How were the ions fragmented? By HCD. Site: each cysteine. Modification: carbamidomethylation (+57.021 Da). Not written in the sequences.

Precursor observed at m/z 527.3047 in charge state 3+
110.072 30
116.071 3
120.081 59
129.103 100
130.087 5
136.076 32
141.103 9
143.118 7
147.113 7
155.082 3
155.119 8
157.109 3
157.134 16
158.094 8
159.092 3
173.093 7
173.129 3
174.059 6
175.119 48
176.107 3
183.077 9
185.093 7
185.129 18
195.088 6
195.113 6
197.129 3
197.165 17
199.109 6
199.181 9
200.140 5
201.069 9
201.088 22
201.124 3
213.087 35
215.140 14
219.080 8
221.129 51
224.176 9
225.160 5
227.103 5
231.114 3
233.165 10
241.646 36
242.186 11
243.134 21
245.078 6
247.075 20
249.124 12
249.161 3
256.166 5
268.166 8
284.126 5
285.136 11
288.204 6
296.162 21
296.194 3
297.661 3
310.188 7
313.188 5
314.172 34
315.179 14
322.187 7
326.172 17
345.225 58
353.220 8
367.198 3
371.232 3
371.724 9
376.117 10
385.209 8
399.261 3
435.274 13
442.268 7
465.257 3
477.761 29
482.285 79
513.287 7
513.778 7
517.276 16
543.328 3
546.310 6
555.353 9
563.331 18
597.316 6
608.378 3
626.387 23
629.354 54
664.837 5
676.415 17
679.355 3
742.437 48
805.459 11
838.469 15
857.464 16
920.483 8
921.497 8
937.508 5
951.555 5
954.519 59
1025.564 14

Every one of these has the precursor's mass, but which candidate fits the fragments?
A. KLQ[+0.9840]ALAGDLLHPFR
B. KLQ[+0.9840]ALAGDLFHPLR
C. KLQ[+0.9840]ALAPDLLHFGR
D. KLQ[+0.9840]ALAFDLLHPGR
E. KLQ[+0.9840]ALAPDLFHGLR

E, namely KLQ[+0.9840]ALAPDLFHGLR.

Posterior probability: 99%
Interpreted peaks:
  110.07 imm(H)
  120.08 imm(F)
  157.11 y1-H2O
  157.13 internal AL-CO
  158.09 y1-NH3
  173.09 internal Q[+0.9840]A-CO
  175.12 y1
  185.09 internal PD-CO
  185.13 internal AL
  195.09 internal HG
  201.09 internal Q[+0.9840]A
  213.09 internal PD
  215.14 internal LQ[+0.9840]-CO
  224.18 b2-H2O
  225.16 b2-NH3
  241.65 y4++
  242.19 b2
  243.13 internal LQ[+0.9840]
  256.17 internal ALA
  284.13 internal APD
  285.14 internal FH
  288.20 y2
  314.17 internal LQ[+0.9840]A
  315.18 y5++
  326.17 internal PDL
  345.23 y3
  353.22 b3-H2O
  371.23 b3
  371.72 y6++
  385.21 internal Q[+0.9840]ALA
  442.27 b4
  465.26 y4-NH3
  477.76 y8++
  482.29 y4
  513.29 y9++
  555.35 b5
  608.38 b6-H2O
  626.39 b6
  629.35 y5
  742.44 y6
  838.47 b8
  857.46 y7
  951.56 b9
  954.52 y8
  1025.56 y9